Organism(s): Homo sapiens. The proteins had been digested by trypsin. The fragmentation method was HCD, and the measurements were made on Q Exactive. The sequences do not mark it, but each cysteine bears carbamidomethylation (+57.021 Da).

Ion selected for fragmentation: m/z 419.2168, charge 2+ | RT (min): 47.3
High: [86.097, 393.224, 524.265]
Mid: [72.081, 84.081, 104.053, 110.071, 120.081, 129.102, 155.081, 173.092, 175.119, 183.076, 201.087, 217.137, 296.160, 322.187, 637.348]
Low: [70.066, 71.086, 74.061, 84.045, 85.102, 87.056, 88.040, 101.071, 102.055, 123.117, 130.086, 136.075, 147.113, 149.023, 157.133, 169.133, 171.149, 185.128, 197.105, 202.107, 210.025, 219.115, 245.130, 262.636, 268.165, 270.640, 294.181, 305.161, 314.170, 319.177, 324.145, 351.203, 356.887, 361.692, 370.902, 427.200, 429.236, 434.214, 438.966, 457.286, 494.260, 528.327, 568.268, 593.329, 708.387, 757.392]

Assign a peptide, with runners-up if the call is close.
EALMAFR (prob. 0.99)

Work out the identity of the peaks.
mz,ion
86.097,imm L/I
393.224,y3
524.265,y4
120.081,imm F
637.348,y5
104.053,imm M
322.187,y2
173.092,a2
201.087,b2
175.119,y1
296.160,b3-H2O
217.137,int(LM-CO)
183.076,b2-H2O
102.055,a1
84.045,imm E-H2O
262.636,y4++
157.133,int(AL-CO)
219.115,int(AF)
245.130,int(LM)
427.200,b4-H2O
708.387,y6
314.170,b3
305.161,y2-NH3
185.128,int(AL)
319.177,y5++